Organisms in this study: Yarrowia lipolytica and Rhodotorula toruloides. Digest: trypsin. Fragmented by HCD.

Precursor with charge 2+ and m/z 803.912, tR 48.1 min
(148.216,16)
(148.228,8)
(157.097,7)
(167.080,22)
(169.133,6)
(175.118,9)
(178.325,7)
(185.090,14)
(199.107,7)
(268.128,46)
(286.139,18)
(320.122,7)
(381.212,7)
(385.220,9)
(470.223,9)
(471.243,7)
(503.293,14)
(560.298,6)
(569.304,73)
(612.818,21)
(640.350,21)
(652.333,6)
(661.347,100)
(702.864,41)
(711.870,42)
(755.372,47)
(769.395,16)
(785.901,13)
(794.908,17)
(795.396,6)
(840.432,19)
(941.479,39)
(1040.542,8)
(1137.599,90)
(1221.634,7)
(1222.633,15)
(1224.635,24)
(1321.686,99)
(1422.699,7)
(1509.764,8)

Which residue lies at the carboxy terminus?
R, that is, arginine.

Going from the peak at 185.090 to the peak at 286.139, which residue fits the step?
The observed gap, 101.049, agrees with the residue mass of threonine (T), 101.048.

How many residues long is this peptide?
16 amino acid residues.

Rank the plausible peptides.
PSTPSPVTAEHGLSAR (prob. 99%)

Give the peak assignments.
y1 = 175.118, y5 = 503.293, y6 = 640.350, y7 = 769.395, y8 = 840.432, y9 = 941.479, y9^2 = 471.243, y10 = 1040.542, y11 = 1137.599, y11^2 = 569.304, y12 = 1224.635, y12^2 = 612.818, y13 = 1321.686, y13^2 = 661.347, y14^2 = 711.870, y15 = 1509.764, b2 = 185.090, b3 = 286.139, b5 = 470.223, y11-H2O^2 = 560.298, y13-H2O^2 = 652.333, y14-H2O^2 = 702.864, b2-H2O = 167.080, b3-H2O = 268.128, a2 = 157.097, precursor-H2O^2 = 794.908, precursor-NH3^2 = 795.396, int TP = 199.107, int PSPV = 381.212

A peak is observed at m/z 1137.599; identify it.
The peak at m/z 1137.599 is assigned to y11, which represents the last 11 residues (PVTAEHGLSAR), charge 1+.

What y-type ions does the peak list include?
y1, y5, y6, y7, y8, y9, y10, y11, y12, y13, y14 and y15.

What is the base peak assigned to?
Identity of m/z 661.347: y13^2 - the last 13 residues (PSPVTAEHGLSAR), charge 2+.

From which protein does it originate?
Proteophosphoglycan 5 (AAT19DRAFT_15959, A0A2T0A5K0, Rhodotorula toruloides), residues 104 to 119 (shared; other genes: 1).